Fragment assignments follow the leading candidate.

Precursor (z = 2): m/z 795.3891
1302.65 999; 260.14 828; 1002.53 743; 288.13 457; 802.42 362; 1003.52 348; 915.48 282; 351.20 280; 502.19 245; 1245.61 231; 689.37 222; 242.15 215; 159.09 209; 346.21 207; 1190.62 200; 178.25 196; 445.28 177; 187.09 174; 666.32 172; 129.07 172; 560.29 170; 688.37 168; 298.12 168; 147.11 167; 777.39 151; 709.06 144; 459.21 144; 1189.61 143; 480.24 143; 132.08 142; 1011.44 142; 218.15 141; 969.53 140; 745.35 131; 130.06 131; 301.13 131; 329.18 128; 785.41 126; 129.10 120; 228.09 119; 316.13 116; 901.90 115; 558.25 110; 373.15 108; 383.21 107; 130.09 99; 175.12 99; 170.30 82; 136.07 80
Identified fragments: 129.10: y1-H2O, 130.09: y1-NH3, 147.11: y1, 159.09: immonium W, 218.15: y2, 260.14: a2, 288.13: b2, 329.18: y3-NH3, 346.21: y3, 445.28: y4, 688.37: y6, 802.42: y7, 915.48: y8, 1002.53: y9, 1245.61: y11, 1302.65: y12
Peptide: TWGGWSLNQDVQAK
P(correct): 99%
Formula: C71H104N20O22; Monoisotopic mass: 1588.7634 Da; Bond coverage: 10 of 13

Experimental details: For digestion, trypsin was used. These are HCD spectra.